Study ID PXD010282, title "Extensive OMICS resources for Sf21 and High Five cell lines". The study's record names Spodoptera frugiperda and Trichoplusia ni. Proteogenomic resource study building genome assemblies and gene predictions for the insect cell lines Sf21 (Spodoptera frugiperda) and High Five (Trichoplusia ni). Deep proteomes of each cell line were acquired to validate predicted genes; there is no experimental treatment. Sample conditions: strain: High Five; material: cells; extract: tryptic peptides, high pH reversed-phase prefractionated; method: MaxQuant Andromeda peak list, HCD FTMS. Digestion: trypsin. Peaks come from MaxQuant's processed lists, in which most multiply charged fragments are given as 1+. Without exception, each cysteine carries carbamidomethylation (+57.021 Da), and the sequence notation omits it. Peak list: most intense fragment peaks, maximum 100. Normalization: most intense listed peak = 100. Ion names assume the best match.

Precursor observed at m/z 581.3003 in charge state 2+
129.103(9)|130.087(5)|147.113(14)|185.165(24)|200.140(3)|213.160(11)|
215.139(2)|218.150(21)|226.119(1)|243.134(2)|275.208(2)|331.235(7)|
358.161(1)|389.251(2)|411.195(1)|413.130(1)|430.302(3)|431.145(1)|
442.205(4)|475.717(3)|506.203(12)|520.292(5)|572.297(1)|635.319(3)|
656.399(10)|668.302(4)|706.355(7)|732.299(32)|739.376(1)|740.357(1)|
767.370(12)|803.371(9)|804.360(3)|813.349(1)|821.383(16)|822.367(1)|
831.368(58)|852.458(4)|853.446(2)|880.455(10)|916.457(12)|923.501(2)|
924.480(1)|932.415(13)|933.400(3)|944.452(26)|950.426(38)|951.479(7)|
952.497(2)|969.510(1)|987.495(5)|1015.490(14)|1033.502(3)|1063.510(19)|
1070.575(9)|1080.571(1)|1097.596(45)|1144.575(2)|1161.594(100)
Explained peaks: 129.10 y1-H2O | 130.09 y1-NH3 | 147.11 y1 | 200.14 y2-H2O | 218.15 y2 | 331.24 y3 | 430.30 y4 | 442.21 b4-CH4SO | 506.20 b4 | 572.30 parent-H2O 2+ | 656.40 y6 | 668.30 b6-CH4SO | 732.30 b6 | 767.37 b7-CH4SO | 803.37 a7 | 831.37 b7 | 880.46 b8-CH4SO | 916.46 a8 | 944.45 b8 | 987.50 a9 | 1015.49 b9 | 1161.59 parent
Peptide: M(ox)SRDPEVIAK (99%)
Theoretical neutral mass: 1160.5860 Da
Bond coverage: 5 of 9
Source protein: La protein homolog (LOC113506909, A0A7E5WXI8)
Position in protein: 75-84
Precursor neutral mass: 1160.586 Da